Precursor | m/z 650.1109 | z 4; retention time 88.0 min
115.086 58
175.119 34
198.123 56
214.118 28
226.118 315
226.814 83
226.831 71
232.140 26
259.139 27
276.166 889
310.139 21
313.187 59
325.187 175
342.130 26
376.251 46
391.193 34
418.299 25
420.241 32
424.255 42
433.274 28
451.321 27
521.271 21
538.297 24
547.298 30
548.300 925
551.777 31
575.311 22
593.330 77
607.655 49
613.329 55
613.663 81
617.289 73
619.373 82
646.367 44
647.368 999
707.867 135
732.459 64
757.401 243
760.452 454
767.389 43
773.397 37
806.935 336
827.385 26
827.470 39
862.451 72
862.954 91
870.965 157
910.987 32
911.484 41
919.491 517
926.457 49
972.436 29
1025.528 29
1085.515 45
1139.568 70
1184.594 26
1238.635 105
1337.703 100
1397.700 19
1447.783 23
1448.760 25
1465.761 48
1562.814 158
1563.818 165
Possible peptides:
1) [+304.2071]-AGDVIPQVVNVVLSERPEDTR, confident, 99%
PTMs: a TMTpro tag on the N-terminus | Chemical formula: C106[13C]7H190N30[15N]2O37 | Monoisotopic mass: 2596.4145 Da | Error: -0.0 ppm | Cleavages seen: 15 of 20 | Neutral mass: 2596.414 Da | Order taken from the database: N10-V12, L13-E15, P17-E18
Ions assigned: 647.37 [b4] | 548.30 [b3] | 276.17 [y2] | 919.49 [y16²⁺] | 760.45 [b5] | 806.94 [y14²⁺] | 226.12 [int PQ] | 757.40 [y13²⁺] | 325.19 [int PQV] | 870.97 [y15²⁺] | 707.87 [y12²⁺] | 862.95 [y15-NH3²⁺ iso1] | 619.37 [a4] | 613.66 [y16³⁺ iso1] | 617.29 [y5] | 862.45 [y15-NH3²⁺] | 732.46 [a5] | 313.19 [int VVN] | 198.12 [int PQ-CO] | 613.33 [y16³⁺] | 376.25 [b1] | 1085.52 [y9-NH3] | 424.26 [int PQVV] | 773.40 [y6] | 175.12 [y1] | 391.19 [y3] | 551.78 [y9²⁺] | 972.44 [y8-NH3] | 433.27 [b2] | 214.12 [int VN] | 259.14 [y2-NH3] | 1184.59 [y10-NH3] | 342.13 [int PED] | 538.30 [y14³⁺] | 1397.70 [y12-NH3]

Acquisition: The digesting enzyme was trypsin. Spectra from Orbitrap Fusion Lumos.